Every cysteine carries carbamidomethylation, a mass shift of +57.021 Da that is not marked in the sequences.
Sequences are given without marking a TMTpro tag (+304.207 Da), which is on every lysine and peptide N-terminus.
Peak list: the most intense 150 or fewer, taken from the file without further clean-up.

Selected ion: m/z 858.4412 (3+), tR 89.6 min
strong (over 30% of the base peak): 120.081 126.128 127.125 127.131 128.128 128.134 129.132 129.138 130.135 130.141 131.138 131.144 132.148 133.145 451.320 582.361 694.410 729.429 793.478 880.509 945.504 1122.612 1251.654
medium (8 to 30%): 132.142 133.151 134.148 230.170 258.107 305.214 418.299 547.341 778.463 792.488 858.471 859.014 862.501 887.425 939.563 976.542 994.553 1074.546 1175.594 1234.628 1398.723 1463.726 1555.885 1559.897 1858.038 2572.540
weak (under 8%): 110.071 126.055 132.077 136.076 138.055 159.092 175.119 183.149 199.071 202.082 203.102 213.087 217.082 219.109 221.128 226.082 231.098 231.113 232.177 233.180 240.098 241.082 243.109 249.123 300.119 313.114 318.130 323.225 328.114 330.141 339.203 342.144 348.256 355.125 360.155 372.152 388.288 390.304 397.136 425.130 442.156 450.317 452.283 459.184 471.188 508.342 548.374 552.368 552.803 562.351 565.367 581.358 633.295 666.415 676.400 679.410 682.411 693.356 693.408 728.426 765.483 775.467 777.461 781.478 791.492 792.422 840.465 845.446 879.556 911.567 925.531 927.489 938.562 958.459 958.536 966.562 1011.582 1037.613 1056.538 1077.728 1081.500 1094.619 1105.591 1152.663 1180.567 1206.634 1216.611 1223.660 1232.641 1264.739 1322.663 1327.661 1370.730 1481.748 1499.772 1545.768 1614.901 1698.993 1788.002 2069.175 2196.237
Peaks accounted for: y(1)+ +K at 451.32; y(2)+ +M at 582.36; y(3)+ +F at 729.43; y(5)+ +SE at 945.50; y(6)+ +E at 1074.55; y(7)+ +T at 1175.59; y(8)+ +F at 1322.66; b(1)+ +L at 418.30; b(2)+ +E at 547.34; b(3)+ +F at 694.41; b(4)+ +V at 793.48; b(5)+ +S at 880.51; b(6)+ +N at 994.55; b(7)+ +Q at 1122.61; b(8)+ +E at 1251.65; b(9)+ +F at 1398.72; b(10)+ +T at 1499.77; y(4)-H2O+ at 840.47; y(5)-H2O+ at 927.49; y(6)-H2O+ at 1056.54; b(3)-H2O+ at 676.40; b(4)-H2O+ at 775.47; b(5)-H2O+ at 862.50; b(6)-H2O+ at 976.54; b(7)-NH3+ at 1105.59; b(8)-NH3+ at 1234.63; b(10)-H2O+ at 1481.75; a(1)+ at 390.30; a(3)+ at 666.42; a(4)+ at 765.48; a(6)+ at 966.56; a(7)+ at 1094.62; a(8)+ at 1223.66; a(9)+ at 1370.73; int(ES-H2O) at 199.07; int(SN) at 202.08; int(TE-CO) at 203.10; int(TE-H2O) at 213.09; int(ES) at 217.08; int(FT-CO) at 221.13; int(TE) at 231.10; int(FT-H2O) at 231.11; int(QE-H2O) at 240.10; int(NQ) at 243.11; int(FT) at 249.12; int(QE) at 258.11; int(TES-H2O) at 300.12; int(TES) at 318.13; int(SNQ) at 330.14; int(NQE) at 372.15; int(SNQE) at 459.18; immonium F at 120.08; tag ion at 305.21; reporter at 126.13; reporter at 127.13; reporter at 127.13; reporter at 128.13; reporter at 128.13; reporter at 129.13; reporter at 129.14; reporter at 130.14; reporter at 130.14; reporter at 131.14; reporter at 131.14; reporter at 132.14; reporter at 132.15; reporter at 133.15; reporter at 133.15; reporter at 134.15
ID: LEFVSNQEFTESEFMK
Est. probability: 0.99
Other possibilities: none
Calculated monoisotopic mass: 2572.3016 Da
Explained intensity: 77%
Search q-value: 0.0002
Precursor neutral mass: 2572.302 Da
Stretches of unproven order: S12-E13

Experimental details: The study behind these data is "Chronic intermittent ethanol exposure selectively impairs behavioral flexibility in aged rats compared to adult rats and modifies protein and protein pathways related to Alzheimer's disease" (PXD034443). The sample material stems from Rattus norvegicus. Sample details: material: hippocampus; time: young adult (8 weeks old at start); tmt mix: ethanol gavage and water gavage rats; fraction: 23. The protease here was trypsin. Mass spectrometer: Q Exactive HF.